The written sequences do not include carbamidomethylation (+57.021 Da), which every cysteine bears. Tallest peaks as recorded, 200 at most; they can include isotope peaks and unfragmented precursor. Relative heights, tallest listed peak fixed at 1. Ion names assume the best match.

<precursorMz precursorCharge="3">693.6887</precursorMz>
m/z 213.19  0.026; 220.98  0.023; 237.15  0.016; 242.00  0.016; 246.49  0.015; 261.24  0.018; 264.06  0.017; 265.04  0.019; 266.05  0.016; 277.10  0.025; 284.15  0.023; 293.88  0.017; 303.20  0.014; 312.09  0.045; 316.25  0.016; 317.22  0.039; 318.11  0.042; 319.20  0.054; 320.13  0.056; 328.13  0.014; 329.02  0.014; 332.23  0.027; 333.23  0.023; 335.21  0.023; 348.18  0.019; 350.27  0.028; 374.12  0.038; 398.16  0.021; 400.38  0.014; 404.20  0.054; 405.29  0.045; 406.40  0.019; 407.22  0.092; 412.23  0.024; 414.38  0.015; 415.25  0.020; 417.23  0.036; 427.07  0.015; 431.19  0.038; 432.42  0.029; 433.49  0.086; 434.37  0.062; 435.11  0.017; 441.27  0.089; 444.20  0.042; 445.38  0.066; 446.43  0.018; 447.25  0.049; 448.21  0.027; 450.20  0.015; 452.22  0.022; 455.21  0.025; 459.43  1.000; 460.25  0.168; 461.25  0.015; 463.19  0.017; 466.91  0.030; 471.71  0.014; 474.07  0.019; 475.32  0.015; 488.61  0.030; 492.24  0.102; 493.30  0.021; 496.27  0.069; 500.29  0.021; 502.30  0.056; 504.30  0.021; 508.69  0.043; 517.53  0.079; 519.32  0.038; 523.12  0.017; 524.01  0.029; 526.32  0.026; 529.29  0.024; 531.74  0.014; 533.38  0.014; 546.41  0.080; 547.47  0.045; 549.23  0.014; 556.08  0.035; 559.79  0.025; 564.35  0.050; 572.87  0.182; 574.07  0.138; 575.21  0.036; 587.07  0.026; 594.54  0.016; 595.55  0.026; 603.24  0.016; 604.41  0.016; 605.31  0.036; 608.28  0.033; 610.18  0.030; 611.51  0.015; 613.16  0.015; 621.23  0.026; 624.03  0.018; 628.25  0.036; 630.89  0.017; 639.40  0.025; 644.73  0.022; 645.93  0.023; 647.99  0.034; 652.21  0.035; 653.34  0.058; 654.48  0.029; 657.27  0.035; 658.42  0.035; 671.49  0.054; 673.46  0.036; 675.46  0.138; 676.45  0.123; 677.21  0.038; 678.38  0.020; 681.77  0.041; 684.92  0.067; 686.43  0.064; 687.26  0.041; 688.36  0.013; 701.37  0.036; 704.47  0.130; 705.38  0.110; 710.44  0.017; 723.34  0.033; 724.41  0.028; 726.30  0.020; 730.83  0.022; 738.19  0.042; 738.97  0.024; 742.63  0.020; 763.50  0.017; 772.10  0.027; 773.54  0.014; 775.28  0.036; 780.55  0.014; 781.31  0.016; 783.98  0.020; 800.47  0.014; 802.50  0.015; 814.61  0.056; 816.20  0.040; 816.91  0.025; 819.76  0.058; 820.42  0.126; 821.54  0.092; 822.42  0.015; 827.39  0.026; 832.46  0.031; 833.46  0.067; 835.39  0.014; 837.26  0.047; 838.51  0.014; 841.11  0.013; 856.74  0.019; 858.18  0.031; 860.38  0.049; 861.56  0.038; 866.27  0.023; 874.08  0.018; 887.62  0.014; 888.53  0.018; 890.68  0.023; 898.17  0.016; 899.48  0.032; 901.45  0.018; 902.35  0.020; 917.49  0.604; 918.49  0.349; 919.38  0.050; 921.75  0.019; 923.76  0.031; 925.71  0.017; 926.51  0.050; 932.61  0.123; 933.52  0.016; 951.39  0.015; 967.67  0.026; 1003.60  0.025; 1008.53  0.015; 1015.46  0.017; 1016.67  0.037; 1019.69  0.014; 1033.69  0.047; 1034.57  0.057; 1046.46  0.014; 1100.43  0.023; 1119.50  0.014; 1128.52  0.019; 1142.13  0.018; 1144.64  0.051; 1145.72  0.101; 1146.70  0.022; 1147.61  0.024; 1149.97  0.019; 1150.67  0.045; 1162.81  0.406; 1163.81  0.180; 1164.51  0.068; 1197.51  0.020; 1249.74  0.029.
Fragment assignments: [(407.22, "y3"), (459.43, "y9(2+)"), (492.24, "b5"), (493.30, "b5 isotope"), (572.87, "b11-H2O(2+)"), (605.31, "b6"), (686.43, "b7-H2O"), (704.47, "b7"), (723.34, "y7"), (820.42, "y8"), (833.46, "b8"), (917.49, "y9"), (918.49, "y9 isotope"), (932.61, "b9"), (933.52, "b9 isotope"), (1147.61, "y11"), (1162.81, "b11"), (1163.81, "b11 isotope")]
Likeliest peptide: YTGGILVEVTEPPAGGMPYK
Confidence: 99%
Competing matches: none in contention
Modified residues: none; Share of listed intensity explained: 37%; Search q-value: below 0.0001; Protein match: Methylmalonyl-CoA epimerase (H641_01898, U1FEA6); Measured neutral mass: 2078.044 Da; Stretches of unproven order: Y1-I5, T10-E11, A14-M17, P18-K20

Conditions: The sample was taken from Cutibacterium granulosum DSM 20700. Digested with trypsin. The measurements used Orbitrap Fusion Lumos as the mass spectrometer and CID for fragmentation. Expect fragment mass errors of up to 0.5 m/z.